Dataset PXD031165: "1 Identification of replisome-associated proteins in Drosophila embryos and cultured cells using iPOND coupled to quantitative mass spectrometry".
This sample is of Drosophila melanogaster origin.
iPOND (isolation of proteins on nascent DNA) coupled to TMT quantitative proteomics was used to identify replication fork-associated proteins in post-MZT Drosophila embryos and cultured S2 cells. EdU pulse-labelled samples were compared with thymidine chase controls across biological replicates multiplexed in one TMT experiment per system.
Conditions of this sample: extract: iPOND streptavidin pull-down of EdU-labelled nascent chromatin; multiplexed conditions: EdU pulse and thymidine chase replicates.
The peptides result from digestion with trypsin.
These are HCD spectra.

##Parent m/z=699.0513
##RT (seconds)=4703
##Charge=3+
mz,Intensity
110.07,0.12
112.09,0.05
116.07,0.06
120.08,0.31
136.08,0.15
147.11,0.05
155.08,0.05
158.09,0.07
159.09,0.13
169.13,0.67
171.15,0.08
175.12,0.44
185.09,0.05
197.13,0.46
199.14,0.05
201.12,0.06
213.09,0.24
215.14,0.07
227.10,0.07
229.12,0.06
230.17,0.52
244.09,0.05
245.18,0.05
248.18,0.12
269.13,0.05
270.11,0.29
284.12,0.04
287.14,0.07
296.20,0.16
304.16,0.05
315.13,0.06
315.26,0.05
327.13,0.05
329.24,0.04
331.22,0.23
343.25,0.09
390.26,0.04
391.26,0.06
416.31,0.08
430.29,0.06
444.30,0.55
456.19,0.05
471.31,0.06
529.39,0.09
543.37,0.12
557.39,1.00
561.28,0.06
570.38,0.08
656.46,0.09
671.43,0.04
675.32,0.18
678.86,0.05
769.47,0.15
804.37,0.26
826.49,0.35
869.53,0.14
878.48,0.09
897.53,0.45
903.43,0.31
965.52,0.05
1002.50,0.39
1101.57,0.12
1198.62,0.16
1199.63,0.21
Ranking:
  (+229.16)-TLLPDGAPVVVENAWER (confidence 0.99)
PTMs: a TMT 6/10/11-plex tag on the N-terminus
Chemical formula: C92[13C]4H152N23[15N]O28
Intensity explained: 79%
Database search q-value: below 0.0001
Observed mass: 2094.132 Da
Fragment assignments: immonium R-NH3 112.09; y1-NH3 158.09; immonium W 159.09; internal PV-CO 169.13; internal VV-CO 171.15; y1 175.12; internal PD-CO 185.09; internal PV 197.13; internal VV 199.14; internal VE-CO 201.12; internal PD 213.09; internal VE 229.12; whole tag 230.17; internal EN 244.09; internal PDG 270.11; y2-NH3 287.14; internal PVV 296.20; y2 304.16; internal ENA 315.13; b1 331.22; a2 416.31; b2 444.30; a3 529.39; b3 557.39; y4 561.28; y5 675.32; b5 769.47; y6 804.37; b6 826.49; a7 869.53; b7 897.53; y7 903.43; y8 1002.50; y9 1101.57; y10 1198.62; y10 iso1 1199.63